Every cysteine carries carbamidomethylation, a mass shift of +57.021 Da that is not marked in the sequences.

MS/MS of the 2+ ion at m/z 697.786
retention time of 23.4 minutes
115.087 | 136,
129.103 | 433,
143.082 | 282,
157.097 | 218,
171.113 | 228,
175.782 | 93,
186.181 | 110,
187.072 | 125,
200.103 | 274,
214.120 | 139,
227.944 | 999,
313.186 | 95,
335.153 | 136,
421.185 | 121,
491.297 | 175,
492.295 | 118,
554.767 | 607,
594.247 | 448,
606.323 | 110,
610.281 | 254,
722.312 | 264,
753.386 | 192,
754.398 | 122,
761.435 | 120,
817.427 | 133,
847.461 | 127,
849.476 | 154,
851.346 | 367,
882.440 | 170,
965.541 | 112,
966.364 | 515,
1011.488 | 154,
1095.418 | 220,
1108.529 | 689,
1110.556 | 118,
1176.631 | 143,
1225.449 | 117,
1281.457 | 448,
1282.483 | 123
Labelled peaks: 171.113 = b(2); 335.153 = y(2); 594.247 = y(4); 722.312 = y(5); 851.346 = y(6); 966.364 = y(7); 1095.418 = y(8); 1281.457 = y(10)
First choice: LGEEDEQGW(+15.99)CR - fair, 75%
Observed mass: 1393.557 Da

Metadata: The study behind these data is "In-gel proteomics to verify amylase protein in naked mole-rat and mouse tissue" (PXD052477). The study covers Mus musculus and Heterocephalus glaber. Sample conditions: extract: in-gel tryptic digest. Enzyme used for proteolysis: trypsin. Peptides were fragmented with HCD and the spectra were recorded on Orbitrap Exploris 480.